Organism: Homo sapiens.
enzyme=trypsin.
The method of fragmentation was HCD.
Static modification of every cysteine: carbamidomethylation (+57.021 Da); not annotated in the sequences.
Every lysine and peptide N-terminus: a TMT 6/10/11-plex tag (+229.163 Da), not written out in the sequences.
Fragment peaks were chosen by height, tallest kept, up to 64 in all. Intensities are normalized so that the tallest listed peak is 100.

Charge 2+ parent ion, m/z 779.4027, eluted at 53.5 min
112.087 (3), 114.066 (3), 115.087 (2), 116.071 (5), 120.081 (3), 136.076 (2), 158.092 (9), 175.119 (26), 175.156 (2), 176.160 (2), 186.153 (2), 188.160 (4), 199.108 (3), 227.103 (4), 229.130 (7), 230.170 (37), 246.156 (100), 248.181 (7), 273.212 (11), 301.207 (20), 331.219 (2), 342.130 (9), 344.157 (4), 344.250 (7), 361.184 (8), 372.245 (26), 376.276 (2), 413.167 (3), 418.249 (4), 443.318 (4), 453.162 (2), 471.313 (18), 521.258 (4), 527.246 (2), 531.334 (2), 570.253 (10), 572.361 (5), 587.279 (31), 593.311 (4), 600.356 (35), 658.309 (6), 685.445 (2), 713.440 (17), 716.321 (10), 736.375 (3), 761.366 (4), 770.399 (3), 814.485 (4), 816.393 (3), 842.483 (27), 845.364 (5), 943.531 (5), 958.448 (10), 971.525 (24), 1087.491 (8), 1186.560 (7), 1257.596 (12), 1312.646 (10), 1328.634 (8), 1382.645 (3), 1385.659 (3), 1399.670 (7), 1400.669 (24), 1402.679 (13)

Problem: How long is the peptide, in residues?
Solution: 12 residues long.

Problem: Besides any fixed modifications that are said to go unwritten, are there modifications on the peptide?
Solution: No, none.

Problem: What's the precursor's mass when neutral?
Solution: Evaluating 2 × (m/z − 1.00728) gives 1556.791 Da.

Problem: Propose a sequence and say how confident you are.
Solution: AAVELEEPEDAR (99%)

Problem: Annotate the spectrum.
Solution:
- 112.087: imm. R-NH3
- 158.092: y(1)-NH3
- 175.119: y(1)
- 199.108: int(EP-CO)
- 227.103: int(EP)
- 229.130: y(2)-NH3
- 230.170: whole tag
- 246.156: y(2)
- 273.212: a(1)
- 301.207: b(1)
- 342.130: int(PED)
- 344.157: y(3)-NH3
- 344.250: a(2)
- 361.184: y(3)
- 372.245: b(2)
- 413.167: int(PEDA)
- 443.318: a(3)
- 471.313: b(3)
- 570.253: y(5)-NH3
- 572.361: a(4)
- 587.279: y(5)
- 600.356: b(4)
- 685.445: a(5)
- 713.440: b(5)
- 716.321: y(6)
- 770.399: precursor-H2O²⁺
- 814.485: a(6)
- 842.483: b(6)
- 845.364: y(7)
- 943.531: a(7)
- 958.448: y(8)
- 971.525: b(7)
- 1087.491: y(9)
- 1186.560: y(10)
- 1257.596: y(11)
- 1312.646: b(10)

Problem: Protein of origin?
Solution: Pre-mRNA-processing factor 6 (PRPF6, O94906), residues 409 to 420.

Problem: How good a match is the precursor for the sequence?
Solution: The expected m/z is 779.4015, making the error +1.5 ppm.